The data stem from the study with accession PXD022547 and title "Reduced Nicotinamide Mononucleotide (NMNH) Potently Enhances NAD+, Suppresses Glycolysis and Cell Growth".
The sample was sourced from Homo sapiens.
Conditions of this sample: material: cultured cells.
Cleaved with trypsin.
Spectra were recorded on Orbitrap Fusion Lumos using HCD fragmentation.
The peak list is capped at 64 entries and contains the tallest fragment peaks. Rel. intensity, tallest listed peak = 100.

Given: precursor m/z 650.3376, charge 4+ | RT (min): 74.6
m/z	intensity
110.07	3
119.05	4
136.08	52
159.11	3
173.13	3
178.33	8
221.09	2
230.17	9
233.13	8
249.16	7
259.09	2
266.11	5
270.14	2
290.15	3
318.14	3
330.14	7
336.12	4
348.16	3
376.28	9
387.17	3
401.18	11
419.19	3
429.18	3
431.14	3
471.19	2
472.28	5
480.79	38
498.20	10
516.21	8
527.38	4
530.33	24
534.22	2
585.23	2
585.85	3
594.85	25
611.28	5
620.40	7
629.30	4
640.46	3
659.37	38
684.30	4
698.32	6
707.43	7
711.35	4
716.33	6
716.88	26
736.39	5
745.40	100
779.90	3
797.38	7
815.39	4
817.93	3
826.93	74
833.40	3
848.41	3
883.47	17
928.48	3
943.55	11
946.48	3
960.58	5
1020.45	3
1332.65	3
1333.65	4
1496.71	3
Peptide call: EGPYSISVLYGDEEVPRSPFK(tmt) - almost certain
Modifications: a TMT 6/10/11-plex tag on K21
Formula: C116[13C]4H181N26[15N]O37
Calculated mass: 2597.3216 Da
Matched intensity: 80%
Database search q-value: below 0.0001
Protein's organism: Homo sapiens
Precursor neutral mass: 2597.321 Da
Order not fixed by the main ion series: E1-S5, I6-V8, P16-R17, P19-F20
Fragment matches: immonium Y at 136.08, int. YG at 221.09, whole tag at 230.17, int. EE at 259.09, b3-H2O at 266.11, int. GPY at 318.14, int. PYS-H2O at 330.14, int. YGD at 336.12, int. PYS at 348.16, y1 at 376.28, b4-H2O at 429.18, int. GDEE at 431.14, y6-NH3²⁺ at 472.28, y6²⁺ at 480.79, b5-H2O at 516.21, y7²⁺ at 530.33, b5 at 534.22, y8-H2O²⁺ at 585.85, y8²⁺ at 594.85, y3 at 620.40, y9²⁺ at 659.37, y4 at 707.43, b7-H2O at 716.33, y10²⁺ at 716.88, y11-H2O²⁺ at 736.39, y11²⁺ at 745.40, b8-H2O at 815.39, y12-H2O²⁺ at 817.93, y12²⁺ at 826.93, b8 at 833.40, y13²⁺ at 883.47, b9-H2O at 928.48, y6-NH3 at 943.55, y6 at 960.58